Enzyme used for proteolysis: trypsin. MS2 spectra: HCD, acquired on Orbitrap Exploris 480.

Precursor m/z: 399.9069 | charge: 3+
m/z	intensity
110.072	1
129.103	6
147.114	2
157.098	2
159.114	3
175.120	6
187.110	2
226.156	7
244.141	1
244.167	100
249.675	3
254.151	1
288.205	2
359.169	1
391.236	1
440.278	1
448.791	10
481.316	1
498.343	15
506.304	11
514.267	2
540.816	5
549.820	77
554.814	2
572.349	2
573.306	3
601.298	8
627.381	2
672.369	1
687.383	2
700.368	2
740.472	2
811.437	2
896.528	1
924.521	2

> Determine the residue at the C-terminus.
Arginine (R).

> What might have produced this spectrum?
VSDRLEPLLR
ID confidence: 99%

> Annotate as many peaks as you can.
{"y9(2+)": 549.820, "y4": 498.343, "y8(2+)": 506.304, "y7(2+)": 448.791, "y1": 175.120, "y9-H2O(2+)": 540.816, "y4(2+)": 249.675, "a2": 159.114, "y2": 288.205, "y6": 740.472, "internal DRLE": 514.267, "b6": 700.368, "b2": 187.110, "y5": 627.381, "y4-NH3": 481.316, "internal SDR": 359.169, "y7-NH3(2+)": 440.278, "a6": 672.369}

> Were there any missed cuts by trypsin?
The sequence shows 1: after R4.

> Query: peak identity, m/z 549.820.
At m/z 549.820: y9(2+), corresponding to the last 9 residues (SDRLEPLLR), charge 2+.

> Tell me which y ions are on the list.
y1, y2, y4, y5, y6, y7, y8 and y9.

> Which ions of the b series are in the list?
b2 and b6.